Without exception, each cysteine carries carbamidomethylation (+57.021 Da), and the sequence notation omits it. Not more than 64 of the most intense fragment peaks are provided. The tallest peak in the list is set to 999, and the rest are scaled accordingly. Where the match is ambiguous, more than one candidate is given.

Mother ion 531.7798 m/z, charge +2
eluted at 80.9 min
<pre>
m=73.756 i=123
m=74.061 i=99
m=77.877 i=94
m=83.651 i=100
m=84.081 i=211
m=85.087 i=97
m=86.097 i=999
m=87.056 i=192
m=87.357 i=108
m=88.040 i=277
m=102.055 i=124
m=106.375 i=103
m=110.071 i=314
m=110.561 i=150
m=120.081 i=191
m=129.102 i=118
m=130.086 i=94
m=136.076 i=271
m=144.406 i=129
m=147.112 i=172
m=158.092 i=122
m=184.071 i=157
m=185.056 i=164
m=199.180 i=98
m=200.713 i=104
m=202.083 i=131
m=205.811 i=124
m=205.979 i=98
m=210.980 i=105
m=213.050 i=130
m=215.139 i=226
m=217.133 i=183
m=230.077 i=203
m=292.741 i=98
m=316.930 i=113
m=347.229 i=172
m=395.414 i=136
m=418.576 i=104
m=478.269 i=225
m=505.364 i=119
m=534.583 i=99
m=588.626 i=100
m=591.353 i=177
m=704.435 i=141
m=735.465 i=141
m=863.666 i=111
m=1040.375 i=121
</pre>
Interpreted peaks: 147.11 [y1], 347.23 [y3], 478.27 [y4], 591.35 [y5], 704.44 [y6], 230.08 [b2], 129.10 [y1-H2O], 130.09 [y1-NH3], 213.05 [b2-NH3], 87.06 [a1], 202.08 [a2], 84.08 [imm K-NH3], 86.10 [imm L/I], 88.04 [imm D], 102.06 [imm E]
Rank 1: NDEILMSLK
Conf.: confident
Modified residues: none
Molecular formula: C45H79N11O16S
Theoretical neutral mass: 1061.5427 Da
Mass error: +2.2 ppm
Cleavages seen: 6 of 8
Observed mass: 1061.545 Da

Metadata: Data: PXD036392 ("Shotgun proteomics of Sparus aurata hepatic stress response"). Species of origin: Sparus aurata. Recorded for this sample: material: liver; trial: overcrowding; time: 54 days. The protease used was trypsin. Acquired on Q Exactive.